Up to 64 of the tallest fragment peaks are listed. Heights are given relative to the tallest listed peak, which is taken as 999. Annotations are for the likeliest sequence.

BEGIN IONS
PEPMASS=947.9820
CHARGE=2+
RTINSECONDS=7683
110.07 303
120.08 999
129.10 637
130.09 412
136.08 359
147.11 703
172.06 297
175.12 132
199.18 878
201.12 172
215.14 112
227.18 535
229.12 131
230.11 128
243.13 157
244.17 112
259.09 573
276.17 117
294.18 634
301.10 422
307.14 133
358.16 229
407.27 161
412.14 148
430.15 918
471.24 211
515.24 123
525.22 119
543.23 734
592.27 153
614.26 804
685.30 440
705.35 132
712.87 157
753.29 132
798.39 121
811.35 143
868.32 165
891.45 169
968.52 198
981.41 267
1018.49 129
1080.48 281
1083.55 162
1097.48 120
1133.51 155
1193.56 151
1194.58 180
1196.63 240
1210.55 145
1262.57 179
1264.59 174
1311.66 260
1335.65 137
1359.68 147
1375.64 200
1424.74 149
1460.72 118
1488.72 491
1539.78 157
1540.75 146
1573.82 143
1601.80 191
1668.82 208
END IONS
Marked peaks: 120.08 Imm-F; 129.10 y1-H2O; 130.09 y1-NH3; 147.11 y1; 199.18 a2; 227.18 b2; 276.17 y2-H2O; 294.18 y2; 358.16 internal LED; 407.27 y3; 471.24 b4; 712.87 y11²⁺; 891.45 y14²⁺; 968.52 y7; 1083.55 b9; 1196.63 y9; 1311.66 y10; 1359.68 b11; 1424.74 y11; 1460.72 a12; 1488.72 b12; 1539.78 y12; 1601.80 b13; 1668.82 y13
Top hit: ILEDLDLDRFEELFK
Posterior probability: 0.90
Mods: none; Elemental formula: C87H135N19O28; Matched intensity: 46%; Neutral mass: 1893.949 Da

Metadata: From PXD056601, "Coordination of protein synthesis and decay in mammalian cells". Sample source (organism): Mus musculus. Cleavage enzyme: trypsin. Mass spectrometer: Orbitrap Exploris 480. Fragmentation method: HCD.